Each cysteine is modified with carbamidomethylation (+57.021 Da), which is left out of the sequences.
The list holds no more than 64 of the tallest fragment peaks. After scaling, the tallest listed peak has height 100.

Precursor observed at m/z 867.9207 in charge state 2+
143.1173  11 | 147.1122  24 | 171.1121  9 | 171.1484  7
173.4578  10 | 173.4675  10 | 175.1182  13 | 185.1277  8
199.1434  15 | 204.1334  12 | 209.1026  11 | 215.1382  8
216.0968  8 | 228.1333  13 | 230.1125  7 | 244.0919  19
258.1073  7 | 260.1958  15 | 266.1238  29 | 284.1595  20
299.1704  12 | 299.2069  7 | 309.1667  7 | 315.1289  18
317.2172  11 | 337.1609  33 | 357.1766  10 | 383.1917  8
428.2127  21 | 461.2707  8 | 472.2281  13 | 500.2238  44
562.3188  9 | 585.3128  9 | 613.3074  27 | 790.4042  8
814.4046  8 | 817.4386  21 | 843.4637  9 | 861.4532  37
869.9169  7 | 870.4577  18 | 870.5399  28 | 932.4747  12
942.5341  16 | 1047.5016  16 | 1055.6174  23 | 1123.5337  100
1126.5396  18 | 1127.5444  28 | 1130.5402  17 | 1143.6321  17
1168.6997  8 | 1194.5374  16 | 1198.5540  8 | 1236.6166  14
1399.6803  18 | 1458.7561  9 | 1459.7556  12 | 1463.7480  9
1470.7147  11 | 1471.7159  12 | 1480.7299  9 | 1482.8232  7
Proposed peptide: LANEIM(ox)DAANNTGSAVK [confident, 99%]
PTMs: oxidation on M6
Theoretical neutral mass: 1733.8254 Da
Mass error: +0.8 ppm
Intensity explained: 17%
Backbone bonds with an ion: 11 of 16
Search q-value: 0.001
Observed mass: 1733.827 Da
Residues whose order the peaks leave open: L1-A2, G13-S14, A15-V16
Peak assignments: y1 = 147.1122, b4 = 428.2127, y12-CH4SO = 1130.5402, y12 = 1194.5374, y11 = 1047.5016, b3 = 299.1704, y10 = 932.4747, y3 = 317.2172, y6 = 562.3188, y5 = 461.2707, b2 = 185.1277, y8 = 790.4042, y3-H2O = 299.2069

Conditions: The digestion used trypsin. The peptide ions were fragmented by HCD; the mass spectrometer was Orbitrap Fusion.